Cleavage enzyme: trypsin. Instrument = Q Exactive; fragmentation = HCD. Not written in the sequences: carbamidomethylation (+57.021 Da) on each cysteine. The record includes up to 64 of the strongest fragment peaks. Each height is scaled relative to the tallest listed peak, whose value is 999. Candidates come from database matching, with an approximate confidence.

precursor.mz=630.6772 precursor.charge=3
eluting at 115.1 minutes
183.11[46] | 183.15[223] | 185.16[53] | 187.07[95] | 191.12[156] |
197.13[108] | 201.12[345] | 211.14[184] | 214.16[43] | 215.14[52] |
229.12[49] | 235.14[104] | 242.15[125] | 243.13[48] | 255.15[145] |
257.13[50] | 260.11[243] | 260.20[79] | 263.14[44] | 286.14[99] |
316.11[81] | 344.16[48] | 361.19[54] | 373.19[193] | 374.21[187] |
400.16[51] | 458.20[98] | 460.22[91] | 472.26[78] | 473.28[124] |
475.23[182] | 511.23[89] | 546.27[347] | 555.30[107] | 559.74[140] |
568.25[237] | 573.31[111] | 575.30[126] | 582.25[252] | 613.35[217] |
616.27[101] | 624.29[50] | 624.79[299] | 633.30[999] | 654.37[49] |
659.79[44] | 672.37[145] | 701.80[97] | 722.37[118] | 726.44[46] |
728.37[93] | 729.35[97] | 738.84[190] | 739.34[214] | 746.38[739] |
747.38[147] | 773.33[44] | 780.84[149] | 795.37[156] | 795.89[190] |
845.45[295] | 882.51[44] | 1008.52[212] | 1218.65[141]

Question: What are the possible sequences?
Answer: SLMQLVPIYVLSANGER
ID confidence: secure
Alternatives: none in contention

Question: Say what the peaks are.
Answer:
- 361.19: y3 +GER
- 475.23: y4 +N
- 546.27: y5 +A
- 633.30: y6 +S
- 746.38: y7 +L
- 845.45: y8 +V
- 1008.52: y9 +Y
- 1218.65: y11 +PI
- 201.12: b2 +SL
- 460.22: b4 +MQ
- 573.31: b5 +L
- 672.37: b6 +V
- 882.51: b8 +PI
- 344.16: y3-NH3
- 458.20: y4-NH3
- 616.27: y6-NH3
- 728.37: y7-H2O
- 729.35: y7-NH3
- 183.11: b2-H2O
- 555.30: b5-H2O
- 654.37: b6-H2O
- 183.15: int PI-CO
- 187.07: int GE
- 197.13: int VP
- 211.14: int PI
- 214.16: int QL-CO
- 235.14: int YV-CO
- 242.15: int QL
- 260.11: int MQ
- 263.14: int YV
- 373.19: int LMQ
- 374.21: int PIY
- 472.26: int MQLV
- 473.28: int VPIY

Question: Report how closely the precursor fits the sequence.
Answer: The m/z calculates to 630.6766, so the error is +0.9 ppm.